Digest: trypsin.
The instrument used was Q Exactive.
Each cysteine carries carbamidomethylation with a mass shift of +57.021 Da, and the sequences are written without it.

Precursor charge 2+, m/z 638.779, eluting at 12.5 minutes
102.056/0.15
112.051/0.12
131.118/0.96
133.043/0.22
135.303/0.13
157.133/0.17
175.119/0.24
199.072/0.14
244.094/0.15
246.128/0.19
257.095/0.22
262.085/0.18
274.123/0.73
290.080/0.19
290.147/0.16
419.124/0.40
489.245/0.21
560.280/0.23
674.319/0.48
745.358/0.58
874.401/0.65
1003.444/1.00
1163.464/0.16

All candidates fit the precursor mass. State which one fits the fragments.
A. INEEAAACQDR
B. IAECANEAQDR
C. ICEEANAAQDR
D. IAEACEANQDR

Option C. Matches (b and y ions) = 3 for A, 4 for B, 10 for C and 3 for D.

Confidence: 90%
Explained peaks: y1 175.119 | y2 290.147 | y4 489.245 | y5 560.280 | y6 674.319 | y7 745.358 | y8 874.401 | y9 1003.444 | y10 1163.464 | b2 274.123 | a2 246.128 | internal QD 244.094 | internal CE-CO 262.085 | internal CE 290.080 | internal CEE 419.124 | Imm-E 102.056 | Imm-C(cam) 133.043